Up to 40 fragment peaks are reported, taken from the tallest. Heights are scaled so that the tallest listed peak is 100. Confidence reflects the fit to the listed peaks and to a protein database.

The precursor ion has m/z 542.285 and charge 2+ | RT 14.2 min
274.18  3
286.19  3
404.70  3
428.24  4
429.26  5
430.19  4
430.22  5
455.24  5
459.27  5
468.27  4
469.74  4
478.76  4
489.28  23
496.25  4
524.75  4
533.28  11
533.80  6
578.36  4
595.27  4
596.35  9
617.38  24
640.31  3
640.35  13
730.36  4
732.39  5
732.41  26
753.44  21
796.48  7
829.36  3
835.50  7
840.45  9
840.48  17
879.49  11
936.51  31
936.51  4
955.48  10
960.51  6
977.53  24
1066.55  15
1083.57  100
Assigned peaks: y_4 at 489.28, y_5 at 617.38, y_6 at 732.41, y_8 at 936.51, y_2-NH3 at 286.19, p-H2O++ at 533.28, int. DKAD at 430.19
Match: FGFDKADRK - almost certain
PTMs: none
Bonds covered: 4 of 8
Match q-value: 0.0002
Order not fixed by the main ion series: G2-F3, A6-K9

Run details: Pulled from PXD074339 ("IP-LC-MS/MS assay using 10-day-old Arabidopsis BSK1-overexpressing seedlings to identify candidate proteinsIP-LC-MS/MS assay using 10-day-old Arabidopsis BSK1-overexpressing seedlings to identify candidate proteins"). Species sampled: Arabidopsis thaliana. The sample: material: seedlings; time: 10 days; extract: anti-GFP immunoprecipitation. The digest was prepared with trypsin. Tandem mass spectra were obtained on timsTOF Pro by means of CID fragmentation.